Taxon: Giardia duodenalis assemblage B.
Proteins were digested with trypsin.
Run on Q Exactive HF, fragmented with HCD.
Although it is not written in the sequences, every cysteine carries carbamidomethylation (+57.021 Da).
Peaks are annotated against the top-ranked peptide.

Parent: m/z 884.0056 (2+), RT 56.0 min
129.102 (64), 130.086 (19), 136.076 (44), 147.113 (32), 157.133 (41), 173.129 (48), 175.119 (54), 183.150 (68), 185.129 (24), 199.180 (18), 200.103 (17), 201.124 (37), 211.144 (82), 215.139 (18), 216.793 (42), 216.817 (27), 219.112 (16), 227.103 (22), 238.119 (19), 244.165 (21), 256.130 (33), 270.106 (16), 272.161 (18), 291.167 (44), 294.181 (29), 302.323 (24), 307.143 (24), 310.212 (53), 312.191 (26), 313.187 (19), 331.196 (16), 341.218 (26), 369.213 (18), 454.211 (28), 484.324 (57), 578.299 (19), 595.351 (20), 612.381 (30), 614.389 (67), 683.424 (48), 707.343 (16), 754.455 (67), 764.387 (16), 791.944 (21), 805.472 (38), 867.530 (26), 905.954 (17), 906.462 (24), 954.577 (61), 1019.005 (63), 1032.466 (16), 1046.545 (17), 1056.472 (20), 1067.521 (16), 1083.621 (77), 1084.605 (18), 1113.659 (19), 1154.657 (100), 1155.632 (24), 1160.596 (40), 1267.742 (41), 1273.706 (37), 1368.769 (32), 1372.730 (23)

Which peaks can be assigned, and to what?
y1 +R (175.119) | y4 +PVL (484.324) | y5 +Q (612.381) | y6 +A (683.424) | y7 +A (754.455) | y8 +L (867.530) | y9 +S (954.577) | y10 +E (1083.621) | y11 +A (1154.657) | y12 +L (1267.742) | y13 +T (1368.769) | b11 (1084.605) | b12 +A (1155.632) | b6-18 (595.351) | internal SLA (272.161) | internal PLT-18 (294.181) | internal PVL (310.212) | internal PLT (312.191)

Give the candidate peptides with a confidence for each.
TSPLTLAESLAAQPVLR
Chance of being right: 99%
Other possibilities: nothing close

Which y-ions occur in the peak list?
y1, y4, y5, y6, y7, y8, y9, y10, y11, y12 and y13.

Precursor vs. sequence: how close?
The calculated value is m/z 884.0042, and the resulting error is +1.6 ppm.

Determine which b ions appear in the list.
b11 and b12.